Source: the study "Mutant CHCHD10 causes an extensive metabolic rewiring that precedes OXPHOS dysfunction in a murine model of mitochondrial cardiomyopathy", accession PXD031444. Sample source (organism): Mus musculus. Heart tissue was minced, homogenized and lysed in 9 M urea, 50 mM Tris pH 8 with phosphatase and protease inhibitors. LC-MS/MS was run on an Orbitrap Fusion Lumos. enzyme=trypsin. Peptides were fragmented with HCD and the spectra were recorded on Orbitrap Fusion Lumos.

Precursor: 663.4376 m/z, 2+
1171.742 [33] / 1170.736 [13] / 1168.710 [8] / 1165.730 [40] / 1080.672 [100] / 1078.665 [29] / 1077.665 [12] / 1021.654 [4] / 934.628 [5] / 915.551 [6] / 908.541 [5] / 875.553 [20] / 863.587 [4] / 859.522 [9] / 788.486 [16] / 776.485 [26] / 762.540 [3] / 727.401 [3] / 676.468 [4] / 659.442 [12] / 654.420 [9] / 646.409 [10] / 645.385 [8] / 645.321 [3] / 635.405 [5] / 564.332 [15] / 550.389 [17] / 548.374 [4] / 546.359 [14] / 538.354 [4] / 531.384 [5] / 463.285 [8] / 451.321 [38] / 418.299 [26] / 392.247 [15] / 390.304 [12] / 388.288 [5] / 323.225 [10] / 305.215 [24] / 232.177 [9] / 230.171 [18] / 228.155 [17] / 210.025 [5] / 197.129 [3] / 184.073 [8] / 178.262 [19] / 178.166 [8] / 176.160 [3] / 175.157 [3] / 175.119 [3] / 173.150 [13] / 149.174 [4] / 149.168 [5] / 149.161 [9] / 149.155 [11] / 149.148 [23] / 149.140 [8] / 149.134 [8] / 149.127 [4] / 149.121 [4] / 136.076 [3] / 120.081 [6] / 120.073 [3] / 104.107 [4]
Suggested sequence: [+304.2071]-SATVLVK[+304.2071] - probable
PTMs: a TMTpro tag on the N-terminus and a TMTpro tag on K7; Chemical formula: C48[13C]14H110N10[15N]4O16; Theoretical neutral mass: 1324.8575 Da; Precursor mass error: +2.3 ppm; Matched intensity: 23%; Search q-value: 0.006; Protein: Titin (Ttn, A2ASS6); Taxon: Mus musculus; Neutral mass: 1324.861 Da
Annotated peaks: 305.22 cleaved tag; 392.25 b1; 451.32 y1; 463.29 b2; 550.39 y2; 564.33 b3; 645.39 b4-H2O; 762.54 y4; 776.49 b5; 863.59 y5; 875.55 b6; 934.63 y6